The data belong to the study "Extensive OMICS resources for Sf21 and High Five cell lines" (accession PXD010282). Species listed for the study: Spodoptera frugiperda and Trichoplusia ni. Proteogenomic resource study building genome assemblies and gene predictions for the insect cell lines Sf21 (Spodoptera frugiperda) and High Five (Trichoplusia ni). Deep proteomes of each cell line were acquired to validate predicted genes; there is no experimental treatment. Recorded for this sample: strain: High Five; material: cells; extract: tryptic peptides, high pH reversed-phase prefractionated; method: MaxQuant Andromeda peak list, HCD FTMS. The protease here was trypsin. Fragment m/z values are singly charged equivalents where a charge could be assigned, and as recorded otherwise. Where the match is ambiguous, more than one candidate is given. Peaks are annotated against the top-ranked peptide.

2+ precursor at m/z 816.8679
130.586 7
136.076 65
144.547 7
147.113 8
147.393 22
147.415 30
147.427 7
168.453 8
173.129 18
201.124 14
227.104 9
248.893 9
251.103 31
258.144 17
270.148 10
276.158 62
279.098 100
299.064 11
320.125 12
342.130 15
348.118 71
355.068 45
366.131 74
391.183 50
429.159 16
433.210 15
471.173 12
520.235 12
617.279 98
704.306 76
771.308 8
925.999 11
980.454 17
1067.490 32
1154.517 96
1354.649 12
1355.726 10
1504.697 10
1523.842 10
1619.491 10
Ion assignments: 136.076 -> imm. Y, 147.113 -> y1, 173.129 -> int(SI-CO), 201.124 -> int(SI), 227.104 -> int(PE), 251.103 -> a2, 258.144 -> y2-H2O, 276.158 -> y2, 279.098 -> b2, 342.130 -> int(PEN[Deamidated]), 348.118 -> b3-H2O, 366.131 -> b3, 391.183 -> y3, 429.159 -> int(SPEN[Deamidated]), 471.173 -> int(PEN[Deamidated]E), 617.279 -> y5, 704.306 -> y6, 980.454 -> y8, 1067.490 -> y9, 1154.517 -> y10, 1354.649 -> y12
Interpretation: YDSISSYISPEN[Deamidated]EK (confident)
Modifications: deamidation on N12
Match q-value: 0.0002
Species: Trichoplusia ni
Neutral mass: 1631.721 Da
Stretches of unproven order: Y1-D2, Y7-I8, P10-E11